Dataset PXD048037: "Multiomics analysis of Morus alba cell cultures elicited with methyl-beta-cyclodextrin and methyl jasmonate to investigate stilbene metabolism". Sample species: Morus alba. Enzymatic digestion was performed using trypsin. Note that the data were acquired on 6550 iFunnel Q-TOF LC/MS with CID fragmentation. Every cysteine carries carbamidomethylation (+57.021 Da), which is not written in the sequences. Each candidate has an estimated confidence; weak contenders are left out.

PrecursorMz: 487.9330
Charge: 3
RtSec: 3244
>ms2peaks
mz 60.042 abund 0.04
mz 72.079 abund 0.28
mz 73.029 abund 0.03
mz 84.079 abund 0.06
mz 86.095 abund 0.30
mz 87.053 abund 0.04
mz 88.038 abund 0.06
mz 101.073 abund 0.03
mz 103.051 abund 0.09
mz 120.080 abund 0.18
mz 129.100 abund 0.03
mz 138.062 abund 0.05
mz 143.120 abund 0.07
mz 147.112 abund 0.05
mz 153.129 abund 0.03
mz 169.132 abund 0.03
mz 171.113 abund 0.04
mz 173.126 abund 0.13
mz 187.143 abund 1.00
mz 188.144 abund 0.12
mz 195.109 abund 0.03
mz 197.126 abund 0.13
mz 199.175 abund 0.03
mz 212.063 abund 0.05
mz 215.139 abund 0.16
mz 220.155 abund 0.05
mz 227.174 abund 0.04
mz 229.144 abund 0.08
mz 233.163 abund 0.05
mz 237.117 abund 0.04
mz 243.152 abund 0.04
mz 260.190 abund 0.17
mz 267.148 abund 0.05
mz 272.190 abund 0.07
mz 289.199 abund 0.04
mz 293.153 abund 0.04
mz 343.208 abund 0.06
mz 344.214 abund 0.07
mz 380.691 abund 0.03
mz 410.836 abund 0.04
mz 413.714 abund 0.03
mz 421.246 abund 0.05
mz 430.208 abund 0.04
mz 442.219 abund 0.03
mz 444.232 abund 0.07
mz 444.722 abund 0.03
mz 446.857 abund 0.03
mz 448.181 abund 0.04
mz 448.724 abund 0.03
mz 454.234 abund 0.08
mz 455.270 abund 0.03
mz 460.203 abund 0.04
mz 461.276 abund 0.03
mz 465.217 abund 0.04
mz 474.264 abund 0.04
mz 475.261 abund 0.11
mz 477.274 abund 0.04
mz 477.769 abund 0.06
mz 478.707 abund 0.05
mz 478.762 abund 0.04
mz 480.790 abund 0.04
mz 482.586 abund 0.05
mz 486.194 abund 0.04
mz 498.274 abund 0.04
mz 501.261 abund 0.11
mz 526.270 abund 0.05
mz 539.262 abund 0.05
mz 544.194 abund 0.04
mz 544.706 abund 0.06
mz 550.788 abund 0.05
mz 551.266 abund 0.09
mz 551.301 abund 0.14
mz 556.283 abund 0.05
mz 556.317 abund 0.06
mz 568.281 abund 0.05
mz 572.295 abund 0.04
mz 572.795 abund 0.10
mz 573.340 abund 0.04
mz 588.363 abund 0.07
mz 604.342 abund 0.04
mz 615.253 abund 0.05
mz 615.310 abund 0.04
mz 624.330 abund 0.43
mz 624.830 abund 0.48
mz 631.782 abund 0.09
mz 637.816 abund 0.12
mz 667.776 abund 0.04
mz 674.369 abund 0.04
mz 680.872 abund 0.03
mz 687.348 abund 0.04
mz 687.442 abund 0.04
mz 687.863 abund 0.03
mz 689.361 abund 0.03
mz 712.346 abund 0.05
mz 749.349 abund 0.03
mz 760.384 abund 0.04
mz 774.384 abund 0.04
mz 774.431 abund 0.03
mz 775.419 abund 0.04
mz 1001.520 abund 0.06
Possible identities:
1) TLFVNNVHFAATK, probability 99%
PTMs: none; Formula: C68H104N18O18; Monoisotopic mass: 1460.7776 Da; Matched intensity: 46%; Bonds covered: 8 of 12; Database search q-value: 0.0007; Protein: Polyadenylate-binding protein 2 (L484_000816, W9T2I8); Precursor neutral mass: 1460.777 Da; Stretches of unproven order: H8-A10, A11-T12
Assigned peaks: y(1) = 147.112 | y(6) = 674.369 | y(9) = 1001.520 | y(9)^2+ = 501.261 | y(10)^2+ = 550.788 | y(11)^2+ = 624.330 | y(12)^2+ = 680.872 | b(2) = 215.139 | b(4) = 461.276 | b(6) = 689.361 | b(10)^2+ = 572.295 | y(1)-H2O = 129.100 | b(2)-H2O = 197.126 | a(2) = 187.143 | internal NNVH = 465.217 | immonium V = 72.079 | immonium L/I = 86.095 | immonium F = 120.080 | a(2) isotope = 188.144 | y(11)^2+ isotope = 624.830